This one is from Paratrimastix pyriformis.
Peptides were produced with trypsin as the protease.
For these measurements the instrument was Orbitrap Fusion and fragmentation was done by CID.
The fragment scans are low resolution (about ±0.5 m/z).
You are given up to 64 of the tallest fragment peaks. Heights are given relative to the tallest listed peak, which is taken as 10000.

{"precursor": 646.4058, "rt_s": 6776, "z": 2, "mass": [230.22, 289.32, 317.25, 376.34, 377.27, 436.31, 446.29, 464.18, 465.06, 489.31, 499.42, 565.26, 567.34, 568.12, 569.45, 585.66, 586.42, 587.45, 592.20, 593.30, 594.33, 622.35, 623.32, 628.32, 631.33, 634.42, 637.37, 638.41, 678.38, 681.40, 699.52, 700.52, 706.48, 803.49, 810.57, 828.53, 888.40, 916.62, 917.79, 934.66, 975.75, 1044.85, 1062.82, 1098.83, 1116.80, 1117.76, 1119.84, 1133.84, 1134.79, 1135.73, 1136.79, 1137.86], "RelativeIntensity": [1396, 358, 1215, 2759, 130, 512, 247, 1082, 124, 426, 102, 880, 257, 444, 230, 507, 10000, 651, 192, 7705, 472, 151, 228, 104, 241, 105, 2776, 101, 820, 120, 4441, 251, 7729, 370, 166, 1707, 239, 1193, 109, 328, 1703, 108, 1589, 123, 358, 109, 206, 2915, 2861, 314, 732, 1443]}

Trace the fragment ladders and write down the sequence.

The uncharged mass of the precursor at m/z 646.4058 (2+) is 1290.797 Da.

From the C-terminus, the y series, with water plus one proton (19.018) as its origin:
y1 376.34: +357.32 = K(+229.16)
y2 489.31: +112.97 = L/I
y3 586.42: +97.11 = P
y4 699.52: +113.10 = L/I
y5 828.53: +129.01 = E
y6 975.75: +147.22 = F
Last y ion to MH+: 316.05 = S with the terminal +229.16

b ions, from the N-terminus, starting at a proton (1.007):
b1 317.25: +316.24 = S with the terminal +229.16
b2 464.18: +146.93 = F
b3 593.30: +129.12 = E
b4 706.48: +113.18 = L/I
b5 803.49: +97.01 = P
b6 916.62: +113.13 = L/I
Subtracting water and the last b ion from MH+: 357.17 = K(+229.16)

Peptide matched to the spectrum: (tmt)-SFELPLK(tmt), computed mass 1290.795 Da. Caveat: nothing in these steps tells L from I.

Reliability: firm, 99%
Ions assigned:
376.34  y1
489.31  y2
586.42  y3
699.52  y4
828.53  y5
975.75  y6
317.25  b1
464.18  b2
593.30  b3
706.48  b4
803.49  b5
916.62  b6
569.45  y3-17
810.57  y5-18
446.29  b2-18
289.32  a1
436.31  a2
565.26  a3
678.38  a4
637.37  parent-18(2+)
377.27  y1+i
465.06  b2+i
587.45  y3+i
594.33  b3+i
700.52  y4+i
917.79  b6+i